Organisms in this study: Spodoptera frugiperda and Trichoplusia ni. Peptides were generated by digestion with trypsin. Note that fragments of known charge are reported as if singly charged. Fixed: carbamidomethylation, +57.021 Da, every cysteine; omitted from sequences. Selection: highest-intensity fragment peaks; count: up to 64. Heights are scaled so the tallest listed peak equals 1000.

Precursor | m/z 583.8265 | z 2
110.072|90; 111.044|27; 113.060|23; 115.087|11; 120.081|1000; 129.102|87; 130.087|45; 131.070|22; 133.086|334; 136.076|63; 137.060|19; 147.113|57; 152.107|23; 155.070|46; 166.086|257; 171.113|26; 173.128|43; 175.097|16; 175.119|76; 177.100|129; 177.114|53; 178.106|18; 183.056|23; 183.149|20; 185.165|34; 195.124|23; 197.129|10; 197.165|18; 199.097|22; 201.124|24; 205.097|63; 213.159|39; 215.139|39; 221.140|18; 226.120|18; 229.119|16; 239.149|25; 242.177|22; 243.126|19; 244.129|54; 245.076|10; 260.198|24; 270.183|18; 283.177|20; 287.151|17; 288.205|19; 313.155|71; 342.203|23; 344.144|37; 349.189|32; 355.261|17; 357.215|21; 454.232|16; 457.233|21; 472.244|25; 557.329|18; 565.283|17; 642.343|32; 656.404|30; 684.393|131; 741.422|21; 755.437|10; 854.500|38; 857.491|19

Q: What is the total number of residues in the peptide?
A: 10 residues in total.

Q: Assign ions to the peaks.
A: y1 +F (166.086) | y2 +F (313.155) | b2 +KD (244.129) | b4 +EV (472.244) | b6 +LV (684.393) | b8 +IG (854.500) | b2-H2O (226.120) | b4-H2O (454.232) | internal-IG (171.113) | internal-VL-CO (185.165) | internal-EV-CO (201.124) | internal-GF (205.097) | internal-VL (213.159) | internal-EV (229.119) | internal-DE (245.076) | internal-VIG (270.183) | internal-EVL (342.203) | internal-DEV (344.144) | internal-DEVL (457.233) | immonium F (120.081)

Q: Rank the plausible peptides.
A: KDEVLVIGFF
Confidence: 0.98

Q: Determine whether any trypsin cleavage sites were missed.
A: 1: after K1.